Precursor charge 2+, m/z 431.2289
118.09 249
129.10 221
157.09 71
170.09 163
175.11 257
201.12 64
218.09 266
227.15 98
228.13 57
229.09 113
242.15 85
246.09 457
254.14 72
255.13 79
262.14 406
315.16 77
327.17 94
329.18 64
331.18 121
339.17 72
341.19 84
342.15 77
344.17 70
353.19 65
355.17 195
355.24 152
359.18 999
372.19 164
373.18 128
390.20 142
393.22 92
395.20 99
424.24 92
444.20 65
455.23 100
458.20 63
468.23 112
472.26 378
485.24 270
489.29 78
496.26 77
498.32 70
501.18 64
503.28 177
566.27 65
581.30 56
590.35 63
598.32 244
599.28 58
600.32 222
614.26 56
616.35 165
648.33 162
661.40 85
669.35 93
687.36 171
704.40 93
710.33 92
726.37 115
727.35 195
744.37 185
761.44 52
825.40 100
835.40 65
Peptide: NMLLQSGV - confident
Modified residues: none; Elemental formula: C36H64N10O12S; Precursor error: +0.8 ppm; Bond coverage: 6 of 7; Order not shown by the fragments: N1-M2
Assigned peaks: 118.09: y1, 175.11: y2, 246.09: b2, 262.14: y3, 329.18: internal-LQS, 331.18: a3, 342.15: b3-NH3, 359.18: b3, 372.19: y4-H2O, 390.20: y4, 455.23: b4-NH3, 472.26: b4, 503.28: y5, 600.32: b5, 687.36: b6, 726.37: b7-H2O, 727.35: b7-NH3, 744.37: b7

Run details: Recorded for this sample: organism: marine sediment microbial community; material: marine sediment proteome. The sample was digested using trypsin. Measured on TripleTOF 5600.